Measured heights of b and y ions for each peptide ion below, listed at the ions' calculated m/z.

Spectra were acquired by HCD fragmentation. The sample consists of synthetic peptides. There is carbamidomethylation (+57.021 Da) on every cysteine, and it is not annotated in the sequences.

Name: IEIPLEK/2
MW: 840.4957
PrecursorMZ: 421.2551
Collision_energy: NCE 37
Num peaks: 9
147.113 21 y1
243.134 72 b2
243.650 4 y4(2+)
276.155 47 y2
389.239 27 y3
453.271 9 b4
486.292 100 y4
599.376 15 y5
728.419 4 y6

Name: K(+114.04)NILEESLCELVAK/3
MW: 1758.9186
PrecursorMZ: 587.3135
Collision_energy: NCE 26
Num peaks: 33
147.113 7 y1
218.150 17 y2
292.182 2 b4(2+)
317.218 11 y3
356.703 4 b5(2+)
357.188 4 b2
360.191 15 y6(2+)
416.733 17 y7(2+)
421.224 5 b6(2+)
430.302 6 y4
460.250 8 y8(2+)
464.740 8 b7(2+)
470.272 18 b3
521.282 1 b8(2+)
524.771 2 y9(2+)
559.345 18 y5
583.356 18 b4
589.292 1 y10(2+)
601.298 1 b9(2+)
645.834 2 y11(2+)
665.819 7 b10(2+)
712.399 23 b5
719.376 100 y6
722.361 5 b11(2+)
771.895 1 b12(2+)
832.460 24 y7
841.441 19 b6
919.492 24 y8
928.473 27 b7
1041.557 8 b8
1048.534 11 y9
1177.577 6 y10
1330.631 2 b10

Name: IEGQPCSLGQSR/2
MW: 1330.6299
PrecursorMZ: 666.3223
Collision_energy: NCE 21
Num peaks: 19
243.134 22 b2
262.151 3 y2
300.155 2 b3
390.210 1 y3
428.214 44 b4
447.231 9 y4
452.719 14 y8(2+)
516.748 3 y9(2+)
545.259 12 y10(2+)
560.315 2 y5
609.780 7 y11(2+)
647.347 4 y6
685.297 2 b6
772.329 1 b7
807.378 2 y7
885.413 5 b8
904.431 100 y8
1070.494 2 b10
1089.511 16 y10

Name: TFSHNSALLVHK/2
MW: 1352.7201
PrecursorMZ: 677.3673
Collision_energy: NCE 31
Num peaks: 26
147.113 22 y1
249.123 17 b2
284.172 100 y2
336.155 5 b3
383.240 24 y3
473.214 15 b4
486.251 4 b9(2+)
496.324 12 y4
509.793 46 y9(2+)
535.785 5 b10(2+)
553.309 69 y10(2+)
587.257 17 b5
604.315 17 b11(2+)
609.408 11 y5
626.844 8 y11(2+)
674.289 10 b6
680.445 10 y6
745.326 23 b7
767.477 28 y7
858.410 45 b8
881.520 51 y8
971.495 55 b9
1018.579 16 y9
1070.563 53 b10
1105.611 30 y10
1207.622 4 b11

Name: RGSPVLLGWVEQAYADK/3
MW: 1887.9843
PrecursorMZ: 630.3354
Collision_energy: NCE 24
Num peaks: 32
147.113 8 y1
262.140 13 y2
305.687 17 b6(2+)
333.177 25 y3
362.229 22 b7(2+)
390.740 28 b8(2+)
412.693 3 y7(2+)
462.227 13 y8(2+)
483.780 33 b9(2+)
496.240 27 y4
497.283 33 b5
533.314 18 b10(2+)
555.267 22 y9(2+)
567.277 22 y5
583.777 8 y10(2+)
597.835 5 b11(2+)
610.367 100 b6
640.320 15 y11(2+)
661.864 5 b12(2+)
695.336 27 y6
697.383 25 b13(2+)
723.451 53 b7
778.915 3 b14(2+)
780.473 90 b8
824.378 98 y7
923.447 58 y8
966.552 35 b9
1065.620 10 b10
1109.526 18 y9
1166.548 38 y10
1194.663 3 b11
1279.632 5 y11

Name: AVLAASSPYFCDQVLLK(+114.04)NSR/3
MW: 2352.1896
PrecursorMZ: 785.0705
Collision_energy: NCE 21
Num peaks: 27
171.113 25 b2
175.119 1 y1
262.151 2 y2
284.197 38 b3
355.234 27 b4
376.194 9 y3
422.754 3 y6(2+)
426.271 20 b5
513.303 8 b6
600.335 5 b7
618.332 11 y4
673.846 2 y10(2+)
731.416 11 y5
747.380 3 y11(2+)
828.912 3 y12(2+)
844.500 12 y6
877.438 100 y13(2+)
920.954 44 y14(2+)
943.568 3 y7
964.470 79 y15(2+)
999.989 78 y16(2+)
1035.507 69 y17(2+)
1071.627 2 y8
1092.049 35 y18(2+)
1186.654 2 y9
1346.684 3 y10
1493.753 2 y11

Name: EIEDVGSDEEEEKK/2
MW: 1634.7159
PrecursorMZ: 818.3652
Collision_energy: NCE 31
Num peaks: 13
147.113 18 y1
243.134 30 b2
275.208 10 y2
487.203 23 b4
575.267 14 y10(2+)
753.844 7 y13(2+)
791.378 18 y6
906.405 11 y7
993.437 18 y8
1050.459 100 y9
1149.527 29 y10
1264.554 23 y11
1393.597 15 y12